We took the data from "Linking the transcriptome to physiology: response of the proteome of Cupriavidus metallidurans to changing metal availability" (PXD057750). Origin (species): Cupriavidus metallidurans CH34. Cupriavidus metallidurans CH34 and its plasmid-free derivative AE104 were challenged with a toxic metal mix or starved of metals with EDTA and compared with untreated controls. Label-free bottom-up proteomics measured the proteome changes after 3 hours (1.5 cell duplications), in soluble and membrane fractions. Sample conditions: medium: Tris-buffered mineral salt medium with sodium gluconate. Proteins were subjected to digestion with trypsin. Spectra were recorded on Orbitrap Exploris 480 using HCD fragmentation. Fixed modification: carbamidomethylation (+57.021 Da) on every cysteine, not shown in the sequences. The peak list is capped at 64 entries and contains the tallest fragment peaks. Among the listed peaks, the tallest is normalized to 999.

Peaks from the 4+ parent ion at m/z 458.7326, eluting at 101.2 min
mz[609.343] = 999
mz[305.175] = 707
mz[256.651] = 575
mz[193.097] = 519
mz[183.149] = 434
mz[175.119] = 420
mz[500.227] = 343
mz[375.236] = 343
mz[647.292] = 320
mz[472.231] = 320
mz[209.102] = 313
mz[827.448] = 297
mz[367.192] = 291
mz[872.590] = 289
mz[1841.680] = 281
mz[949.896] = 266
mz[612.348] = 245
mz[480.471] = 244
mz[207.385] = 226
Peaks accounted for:
175.12,y1 +R
375.24,y3 +LS
256.65,y4++ +H
609.34,y5 +P
305.18,y5++
827.45,y7 +FA
500.23,b5
647.29,b6 +F
193.10,a2
472.23,a5
209.10,internal-AH
Possible identities:
- GYAHAFINMFAPHLSR (confidence 90%)
Molecular formula: C85H122N24O20S | Calculated monoisotopic mass: 1830.8988 Da | Share of listed intensity explained: 69%